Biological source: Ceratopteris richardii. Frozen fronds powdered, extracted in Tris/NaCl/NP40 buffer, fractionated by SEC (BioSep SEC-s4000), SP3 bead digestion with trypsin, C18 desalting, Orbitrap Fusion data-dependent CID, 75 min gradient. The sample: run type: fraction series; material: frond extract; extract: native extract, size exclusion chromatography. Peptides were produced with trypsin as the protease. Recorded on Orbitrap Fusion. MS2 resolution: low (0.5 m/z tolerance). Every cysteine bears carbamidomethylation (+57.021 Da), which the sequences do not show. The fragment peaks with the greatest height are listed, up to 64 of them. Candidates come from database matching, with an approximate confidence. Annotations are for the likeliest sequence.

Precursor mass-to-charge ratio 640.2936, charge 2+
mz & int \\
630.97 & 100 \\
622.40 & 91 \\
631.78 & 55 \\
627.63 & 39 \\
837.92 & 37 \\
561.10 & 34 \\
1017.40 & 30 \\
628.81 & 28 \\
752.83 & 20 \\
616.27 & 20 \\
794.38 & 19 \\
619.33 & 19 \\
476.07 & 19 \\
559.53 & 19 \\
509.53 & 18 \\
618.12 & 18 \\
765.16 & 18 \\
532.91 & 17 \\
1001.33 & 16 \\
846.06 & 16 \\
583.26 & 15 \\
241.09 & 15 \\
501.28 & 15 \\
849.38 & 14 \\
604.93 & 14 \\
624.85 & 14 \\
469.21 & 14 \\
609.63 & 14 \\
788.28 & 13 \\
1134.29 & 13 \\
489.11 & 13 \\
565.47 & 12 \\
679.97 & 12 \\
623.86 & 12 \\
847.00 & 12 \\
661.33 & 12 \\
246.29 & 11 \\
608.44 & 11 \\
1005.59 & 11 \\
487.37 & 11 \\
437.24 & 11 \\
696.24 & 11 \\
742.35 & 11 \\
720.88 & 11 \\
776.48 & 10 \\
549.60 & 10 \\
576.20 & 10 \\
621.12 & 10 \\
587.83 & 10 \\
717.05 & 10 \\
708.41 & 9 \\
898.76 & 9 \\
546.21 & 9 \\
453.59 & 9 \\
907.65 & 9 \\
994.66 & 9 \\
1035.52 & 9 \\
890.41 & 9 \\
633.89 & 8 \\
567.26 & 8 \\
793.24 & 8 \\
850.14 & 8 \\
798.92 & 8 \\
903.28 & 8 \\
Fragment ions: 246.29 y2, 487.37 y4, 616.27 y5, 788.28 y7, 903.28 y8, 509.53 y9²⁺, 793.24 b7, 1017.40 y9 or b9-NH3, 630.97 precursor-H2O²⁺
Peptide candidates:
1) DFNDGDELQVK	99%
Mods: none; Chemical formula: C54H82N14O22; Theoretical neutral mass: 1278.5728 Da; Precursor mass error: -0.1 ppm; Bonds covered: 6 of 10; Protein: Transmembrane 9 superfamily member (KP509_34G048200, A0A8T2QKX3); Position in protein: 34-44; Organism: Ceratopteris richardii; Observed mass: 1278.573 Da